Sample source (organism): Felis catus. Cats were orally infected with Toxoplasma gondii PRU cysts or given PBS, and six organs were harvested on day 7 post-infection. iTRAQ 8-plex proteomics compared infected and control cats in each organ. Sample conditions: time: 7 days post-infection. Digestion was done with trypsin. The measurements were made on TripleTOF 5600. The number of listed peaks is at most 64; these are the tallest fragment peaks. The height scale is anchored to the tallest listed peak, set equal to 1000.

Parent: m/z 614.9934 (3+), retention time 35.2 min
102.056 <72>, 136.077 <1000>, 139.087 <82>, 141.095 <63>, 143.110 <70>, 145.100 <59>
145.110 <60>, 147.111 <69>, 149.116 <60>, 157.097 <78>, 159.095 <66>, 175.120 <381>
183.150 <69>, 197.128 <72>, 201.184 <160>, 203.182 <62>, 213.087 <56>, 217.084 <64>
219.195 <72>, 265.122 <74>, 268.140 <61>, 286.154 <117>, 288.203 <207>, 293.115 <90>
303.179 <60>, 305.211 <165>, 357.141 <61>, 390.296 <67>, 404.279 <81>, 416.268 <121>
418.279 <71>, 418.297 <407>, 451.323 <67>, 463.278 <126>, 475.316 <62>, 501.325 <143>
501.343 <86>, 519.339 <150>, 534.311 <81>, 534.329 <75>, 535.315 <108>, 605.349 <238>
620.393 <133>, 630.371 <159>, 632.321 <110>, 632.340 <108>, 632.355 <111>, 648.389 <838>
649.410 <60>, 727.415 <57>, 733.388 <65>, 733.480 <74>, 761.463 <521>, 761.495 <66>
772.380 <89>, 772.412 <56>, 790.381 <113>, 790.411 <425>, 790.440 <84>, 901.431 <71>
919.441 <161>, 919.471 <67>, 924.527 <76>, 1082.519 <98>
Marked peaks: [(175.120, "y1 +R"), (303.179, "y2 +Q"), (416.268, "y3 +I"), (632.340, "y5 +SE"), (733.388, "y6 +T"), (790.411, "y7 +G"), (919.441, "y8 +E"), (1082.519, "y9 +Y"), (418.297, "b1 +[iTRAQ8plex]-I"), (519.339, "b2 +T"), (648.389, "b3 +E"), (761.463, "b4 +I"), (924.527, "b5 +Y"), (286.154, "y2-NH3"), (772.380, "y7-H2O"), (901.431, "y8-H2O"), (501.325, "b2-H2O"), (630.371, "b3-H2O"), (390.296, "a1"), (620.393, "a3"), (733.480, "a4"), (217.084, "internal SE"), (293.115, "internal YE"), (102.056, "imm. E"), (136.077, "imm. Y"), (305.211, "intact tag")]
Proposed sequence: [iTRAQ8plex]-ITEIYEGTSEIQR 99%
Mods: an iTRAQ 8-plex tag on the N-terminus
Share of listed intensity explained: 64%
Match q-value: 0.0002
Order taken from the database: S9-E10